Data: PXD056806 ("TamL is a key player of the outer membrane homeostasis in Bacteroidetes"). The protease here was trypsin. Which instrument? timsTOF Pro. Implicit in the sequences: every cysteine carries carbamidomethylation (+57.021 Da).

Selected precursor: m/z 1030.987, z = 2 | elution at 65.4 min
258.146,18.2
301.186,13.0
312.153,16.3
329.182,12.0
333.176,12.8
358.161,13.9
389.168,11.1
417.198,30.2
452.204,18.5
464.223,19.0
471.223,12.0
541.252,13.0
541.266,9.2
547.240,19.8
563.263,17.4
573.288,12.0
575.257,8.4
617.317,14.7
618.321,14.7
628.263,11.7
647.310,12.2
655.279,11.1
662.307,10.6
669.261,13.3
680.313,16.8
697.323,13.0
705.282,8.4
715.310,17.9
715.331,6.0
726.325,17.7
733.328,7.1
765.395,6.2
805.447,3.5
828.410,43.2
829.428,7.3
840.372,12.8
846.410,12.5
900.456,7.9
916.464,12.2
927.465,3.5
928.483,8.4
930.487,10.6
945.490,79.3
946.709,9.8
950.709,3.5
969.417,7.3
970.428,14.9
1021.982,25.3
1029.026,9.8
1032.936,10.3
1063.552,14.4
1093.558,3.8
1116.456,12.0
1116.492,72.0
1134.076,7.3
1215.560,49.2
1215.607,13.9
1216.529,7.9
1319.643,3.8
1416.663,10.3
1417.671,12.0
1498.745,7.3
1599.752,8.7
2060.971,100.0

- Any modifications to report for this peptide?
  Negative.

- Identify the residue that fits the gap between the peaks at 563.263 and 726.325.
  A difference of 163.062 is observed; it matches tyrosine (Y), residue mass 163.063.

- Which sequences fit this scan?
  ASAVTESSLVFENYTEDAK (98%)

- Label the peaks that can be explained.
  333.176 -> y3, 563.263 -> y5, 726.325 -> y6, 840.372 -> y7, 969.417 -> y8, 1116.492 -> y9, 1215.560 -> y10, 329.182 -> b4, 733.328 -> b8, 846.410 -> b9, 945.490 -> b10, 1599.752 -> b15, 541.266 -> b6-H2O, 715.331 -> b8-H2O, 828.410 -> b9-H2O, 927.465 -> b10-H2O, 301.186 -> a4, 1021.982 -> prec-H2O^2, 2060.971 -> prec, 258.146 -> int SAV, 417.198 -> int VTES

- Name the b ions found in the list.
  b4, b8, b9, b10 and b15.

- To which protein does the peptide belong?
  Serine aminopeptidase S33 domain-containing protein (SAMN05444388_101195, A0A1M5G022), residues 106 to 124.